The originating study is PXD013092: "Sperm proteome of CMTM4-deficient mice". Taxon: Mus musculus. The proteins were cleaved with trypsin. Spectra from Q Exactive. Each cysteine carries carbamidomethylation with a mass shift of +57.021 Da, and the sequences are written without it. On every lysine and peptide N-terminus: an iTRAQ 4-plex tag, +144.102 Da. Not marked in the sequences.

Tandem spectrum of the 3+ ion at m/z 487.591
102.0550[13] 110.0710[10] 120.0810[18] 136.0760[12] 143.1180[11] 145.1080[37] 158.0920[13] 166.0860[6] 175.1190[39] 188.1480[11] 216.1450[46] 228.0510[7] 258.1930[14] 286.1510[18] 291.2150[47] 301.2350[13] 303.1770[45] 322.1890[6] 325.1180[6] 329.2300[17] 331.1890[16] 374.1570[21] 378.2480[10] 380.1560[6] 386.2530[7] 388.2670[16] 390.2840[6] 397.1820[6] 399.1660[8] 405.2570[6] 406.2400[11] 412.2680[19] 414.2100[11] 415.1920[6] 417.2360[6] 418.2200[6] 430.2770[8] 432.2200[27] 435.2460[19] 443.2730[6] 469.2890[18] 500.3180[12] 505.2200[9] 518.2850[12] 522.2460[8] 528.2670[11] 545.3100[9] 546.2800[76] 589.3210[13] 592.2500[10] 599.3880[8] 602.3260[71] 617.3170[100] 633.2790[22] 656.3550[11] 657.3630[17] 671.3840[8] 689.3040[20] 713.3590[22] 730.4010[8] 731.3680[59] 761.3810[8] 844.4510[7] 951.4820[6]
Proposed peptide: WSQALEGLEQR
Probability: 99%
Modifications: only the fixed ones | Molecular formula: C61[13C]3H101N18[15N]O20 | Share of listed intensity explained: 54% | Bond coverage: 10 of 10 | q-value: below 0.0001 | Taxon: Mus musculus | Neutral mass: 1459.751 Da | Residues whose order the peaks leave open: none
Fragment assignments: 102.06 immonium E | 145.11 tag ion | 158.09 y1-17 | 175.12 y1 | 286.15 y2-17 | 303.18 y2 | 331.19 b1 | 414.21 y3-18 | 415.19 y3-17 | 418.22 b2 | 432.22 y3 | 518.29 a3 | 528.27 b3-18 | 545.31 y4 | 546.28 b3 | 589.32 a4 | 602.33 y5 | 617.32 b4 | 713.36 y6-18 | 730.40 b5 | 731.37 y6 | 844.45 y7